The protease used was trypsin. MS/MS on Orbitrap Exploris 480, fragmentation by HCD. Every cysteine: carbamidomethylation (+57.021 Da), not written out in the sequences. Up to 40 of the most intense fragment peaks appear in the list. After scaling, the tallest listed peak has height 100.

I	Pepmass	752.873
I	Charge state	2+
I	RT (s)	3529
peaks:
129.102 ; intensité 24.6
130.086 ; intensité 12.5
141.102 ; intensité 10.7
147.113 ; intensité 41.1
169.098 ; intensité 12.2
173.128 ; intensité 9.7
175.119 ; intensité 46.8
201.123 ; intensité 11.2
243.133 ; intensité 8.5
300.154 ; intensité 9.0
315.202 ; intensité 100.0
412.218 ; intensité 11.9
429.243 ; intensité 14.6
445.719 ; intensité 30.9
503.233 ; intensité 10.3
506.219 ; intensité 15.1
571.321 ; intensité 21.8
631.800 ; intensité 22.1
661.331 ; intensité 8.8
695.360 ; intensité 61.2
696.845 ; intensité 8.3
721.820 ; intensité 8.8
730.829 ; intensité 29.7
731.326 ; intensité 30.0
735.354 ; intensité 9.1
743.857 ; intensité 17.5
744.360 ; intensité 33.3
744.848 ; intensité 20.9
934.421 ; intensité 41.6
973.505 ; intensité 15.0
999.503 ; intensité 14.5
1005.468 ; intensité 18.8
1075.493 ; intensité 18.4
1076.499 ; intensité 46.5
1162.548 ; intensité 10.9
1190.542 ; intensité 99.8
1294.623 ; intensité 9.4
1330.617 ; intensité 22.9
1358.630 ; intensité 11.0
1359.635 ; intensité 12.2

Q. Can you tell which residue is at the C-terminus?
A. Lysine [K].

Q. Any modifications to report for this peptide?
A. The answer is no.

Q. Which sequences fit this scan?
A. DIRFESADAANPAK
Confidence: 99%

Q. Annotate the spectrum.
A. 147.113 -> y1; 315.202 -> y3; 429.243 -> y4; 571.321 -> y6; 695.360 -> y13^2+; 661.331 -> b5; 934.421 -> b8; 1005.468 -> b9; 503.233 -> b9^2+; 1076.499 -> b10; 1190.542 -> b11; 1358.630 -> b13; 129.102 -> y1-H2O; 130.086 -> y1-NH3; 412.218 -> y4-NH3; 731.326 -> b6-NH3; 201.123 -> a2; 1162.548 -> a11; 743.857 -> parent-H2O^2+; 744.360 -> parent-NH3^2+; 141.102 -> internal-PA-CO; 169.098 -> internal-PA; 1359.635 -> b13 M+1

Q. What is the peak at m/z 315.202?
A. Peak at m/z 315.202, assigned y3: the last 3 residues (PAK), charge 1+.

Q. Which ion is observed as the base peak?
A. Peak at m/z 315.202, assigned y3: the last 3 residues (PAK), charge 1+.